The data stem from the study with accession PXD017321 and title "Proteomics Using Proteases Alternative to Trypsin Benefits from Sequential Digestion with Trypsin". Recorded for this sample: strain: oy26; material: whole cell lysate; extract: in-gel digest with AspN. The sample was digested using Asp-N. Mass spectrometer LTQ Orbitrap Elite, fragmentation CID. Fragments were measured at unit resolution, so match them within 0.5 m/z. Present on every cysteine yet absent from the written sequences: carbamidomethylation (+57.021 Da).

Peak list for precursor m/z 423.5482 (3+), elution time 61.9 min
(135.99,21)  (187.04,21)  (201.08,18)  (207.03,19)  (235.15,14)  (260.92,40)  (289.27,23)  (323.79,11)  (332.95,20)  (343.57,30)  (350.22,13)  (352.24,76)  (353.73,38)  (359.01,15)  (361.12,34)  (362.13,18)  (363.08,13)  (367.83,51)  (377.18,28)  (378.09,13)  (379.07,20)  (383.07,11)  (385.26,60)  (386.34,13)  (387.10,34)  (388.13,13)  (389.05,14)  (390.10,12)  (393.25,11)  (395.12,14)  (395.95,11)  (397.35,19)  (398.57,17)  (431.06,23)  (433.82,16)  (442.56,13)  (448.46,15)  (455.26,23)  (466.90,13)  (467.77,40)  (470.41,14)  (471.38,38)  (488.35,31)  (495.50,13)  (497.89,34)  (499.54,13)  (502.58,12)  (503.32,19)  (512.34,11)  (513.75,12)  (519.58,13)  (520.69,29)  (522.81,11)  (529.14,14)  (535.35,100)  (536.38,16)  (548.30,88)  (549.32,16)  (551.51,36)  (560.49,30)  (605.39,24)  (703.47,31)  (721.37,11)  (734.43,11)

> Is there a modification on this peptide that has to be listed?
None to report.

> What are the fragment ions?
535.35 → y5+
548.30 → b4+
385.26 → b3+
367.83 → b6++
551.51 → b10-H2O++
361.12 → y7++
560.49 → b10++
605.39 → b5+
135.99 → imm Y
332.95 → y6++
207.03 → y2+
549.32 → b4+ isotope
536.38 → y5+ isotope
448.46 → y4+
499.54 → y9++
386.34 → b3+ isotope
721.37 → y7+
734.43 → b6+

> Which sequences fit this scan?
1) DRLYGESKLGM (very strong, 99%)

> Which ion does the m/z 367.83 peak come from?
The signal at m/z 367.83 corresponds to b6++, namely the first 6 residues (DRLYGE), charge 2+.